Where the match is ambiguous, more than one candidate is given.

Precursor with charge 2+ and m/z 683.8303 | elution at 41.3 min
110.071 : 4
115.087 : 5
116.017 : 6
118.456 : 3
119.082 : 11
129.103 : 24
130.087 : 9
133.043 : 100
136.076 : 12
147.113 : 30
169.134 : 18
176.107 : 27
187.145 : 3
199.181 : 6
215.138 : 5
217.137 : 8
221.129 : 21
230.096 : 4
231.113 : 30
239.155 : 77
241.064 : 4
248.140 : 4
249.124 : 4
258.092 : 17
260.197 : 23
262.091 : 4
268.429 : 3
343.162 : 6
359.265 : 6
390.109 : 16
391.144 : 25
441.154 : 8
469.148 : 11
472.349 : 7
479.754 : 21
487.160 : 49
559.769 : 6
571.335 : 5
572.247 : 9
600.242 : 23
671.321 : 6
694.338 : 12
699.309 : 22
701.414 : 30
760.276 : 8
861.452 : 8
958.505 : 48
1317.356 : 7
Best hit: FTC[+57.0215]PC[+57.0215]GGDIVLK
Assignment confidence: high
Runners-up: nothing close
Modifications: carbamidomethylation on C3 and carbamidomethylation on C5 | Elemental formula: C59H95N15O18S2 | Monoisotopic mass: 1365.6421 Da | Precursor error: +2.9 ppm | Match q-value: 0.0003 | Protein: Uncharacterized protein (TPE_1986, S5ZVW5) | Protein positions: 17-28 | Order not fixed by the main ion series: F1-T2, G6-D8
Ions assigned: immonium C(cam) at 133.043, int(PC[+57.0215]GGD) at 487.160, y9 at 958.505, y7 at 701.414, b2-H2O at 231.113, y1 at 147.113, b3-H2O at 391.144, y1-H2O at 129.103, int(PC[+57.0215]GGDI) at 600.242, y2 at 260.197, a2 at 221.129, y9++ at 479.754, int(C[+57.0215]GGD) at 390.109, y1-NH3 at 130.087, y8 at 861.452, y4 at 472.349, y10++ at 559.769, y3 at 359.265, int(GGDI) at 343.162, b2 at 249.124

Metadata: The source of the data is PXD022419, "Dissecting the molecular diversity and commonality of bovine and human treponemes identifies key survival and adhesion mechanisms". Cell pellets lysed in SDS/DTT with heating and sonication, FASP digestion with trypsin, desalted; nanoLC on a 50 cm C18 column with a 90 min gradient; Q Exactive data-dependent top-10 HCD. Protease: trypsin. Instrument = Q Exactive.